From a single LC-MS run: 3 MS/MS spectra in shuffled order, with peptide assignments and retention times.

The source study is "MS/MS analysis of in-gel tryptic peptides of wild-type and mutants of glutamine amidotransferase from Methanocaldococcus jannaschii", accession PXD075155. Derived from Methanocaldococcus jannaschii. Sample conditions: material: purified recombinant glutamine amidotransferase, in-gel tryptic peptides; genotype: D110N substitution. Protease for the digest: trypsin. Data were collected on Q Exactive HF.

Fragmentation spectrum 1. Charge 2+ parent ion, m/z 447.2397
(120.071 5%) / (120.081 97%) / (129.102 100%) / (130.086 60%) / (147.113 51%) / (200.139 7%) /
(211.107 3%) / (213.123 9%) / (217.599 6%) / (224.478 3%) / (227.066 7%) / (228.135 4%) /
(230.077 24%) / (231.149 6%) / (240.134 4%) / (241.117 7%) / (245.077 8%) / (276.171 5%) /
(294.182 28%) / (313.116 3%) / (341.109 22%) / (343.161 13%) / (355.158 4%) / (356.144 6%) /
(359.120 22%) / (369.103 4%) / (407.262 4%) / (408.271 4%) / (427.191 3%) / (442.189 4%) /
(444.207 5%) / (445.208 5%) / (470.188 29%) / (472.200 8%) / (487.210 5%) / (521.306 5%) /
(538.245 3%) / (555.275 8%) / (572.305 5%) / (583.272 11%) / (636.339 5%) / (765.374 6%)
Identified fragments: 147.113 (y1+), 294.182 (y2+), 407.262 (y3+), 636.339 (y5+), 765.374 (y6+), 487.210 (b4+), 129.102 (y1-H2O+), 130.086 (y1-NH3+), 276.171 (y2-H2O+), 240.134 (b2-H2O+), 241.117 (b2-NH3+), 355.158 (b3-NH3+), 470.188 (b4-NH3+), 583.272 (b5-NH3+), 230.077 (int(ND)), 341.109 (int(END-H2O)), 343.161 (int(NDL)), 359.120 (int(END)), 472.200 (int(ENDL)), 120.081 (immonium F)
Ranking:
* KENDLFK (0.98)
Retention time: 12.3 min

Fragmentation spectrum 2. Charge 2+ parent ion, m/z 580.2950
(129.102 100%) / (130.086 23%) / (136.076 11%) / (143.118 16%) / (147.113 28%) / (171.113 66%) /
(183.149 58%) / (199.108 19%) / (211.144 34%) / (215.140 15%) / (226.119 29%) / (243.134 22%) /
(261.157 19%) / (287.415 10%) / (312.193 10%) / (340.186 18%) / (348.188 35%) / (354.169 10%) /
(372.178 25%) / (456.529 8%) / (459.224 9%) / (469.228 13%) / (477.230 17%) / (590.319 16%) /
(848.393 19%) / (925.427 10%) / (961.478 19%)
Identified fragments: 147.113 (y1+), 261.157 (y2+), 348.188 (y3+), 477.230 (y4+), 590.319 (y5+), 848.393 (y7+), 961.478 (y8+), 199.108 (b2+), 312.193 (b3+), 129.102 (y1-H2O+), 130.086 (y1-NH3+), 459.224 (y4-H2O+), 171.113 (a2+), 183.149 (int(PL-CO)), 211.144 (int(PL)), 215.140 (int(LE-CO)), 243.134 (int(LE)), 340.186 (int(PLE)), 354.169 (int(LEE-H2O)), 372.178 (int(LEE)), 469.228 (int(PLEE))
Ranking:
* TPLEEIESNK (0.99)
Retention time: 39.9 min

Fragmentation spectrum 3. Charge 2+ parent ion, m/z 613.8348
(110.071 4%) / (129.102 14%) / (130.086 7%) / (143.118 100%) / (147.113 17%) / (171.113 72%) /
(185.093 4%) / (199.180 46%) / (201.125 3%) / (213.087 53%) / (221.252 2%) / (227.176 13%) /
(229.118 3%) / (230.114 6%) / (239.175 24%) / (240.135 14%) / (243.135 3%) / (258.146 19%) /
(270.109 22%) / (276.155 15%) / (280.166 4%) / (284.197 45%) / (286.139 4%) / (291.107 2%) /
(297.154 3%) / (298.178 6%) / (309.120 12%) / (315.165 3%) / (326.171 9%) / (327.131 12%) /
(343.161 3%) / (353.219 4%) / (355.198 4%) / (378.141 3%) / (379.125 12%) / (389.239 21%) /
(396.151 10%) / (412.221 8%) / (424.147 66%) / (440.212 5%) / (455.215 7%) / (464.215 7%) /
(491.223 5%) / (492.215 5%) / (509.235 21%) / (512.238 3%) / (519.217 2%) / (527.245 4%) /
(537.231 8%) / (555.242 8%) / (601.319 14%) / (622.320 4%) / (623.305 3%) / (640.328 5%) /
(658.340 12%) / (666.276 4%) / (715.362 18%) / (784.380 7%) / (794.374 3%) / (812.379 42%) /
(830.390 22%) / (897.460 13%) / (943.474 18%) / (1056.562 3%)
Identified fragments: 147.113 (y1+), 276.155 (y2+), 389.239 (y3+), 601.319 (y5+), 658.340 (y6+), 715.362 (y7+), 830.390 (y8+), 943.474 (y9+), 1056.562 (y10+), 171.113 (b2+), 284.197 (b3+), 129.102 (y1-H2O+), 130.086 (y1-NH3+), 258.146 (y2-H2O+), 640.328 (y6-H2O+), 812.379 (y8-H2O+), 143.118 (a2+), 185.093 (int(PD-CO)), 199.180 (int(II-CO)), 201.125 (int(LS(fo)-CO)), 213.087 (int(PD)), 227.176 (int(II)), 229.118 (int(LS(fo))), 243.135 (int(IE)), 270.109 (int(GPD)), 286.139 (int(LS(fo)G)), 326.171 (int(PDI)), 327.131 (int(S(fo)GGP)), 343.161 (int(LS(fo)GG)), 455.215 (int(PDIE))
Ranking:
* GIILS(fo)GGPDIEK (0.90)
Retention time: 58.0 min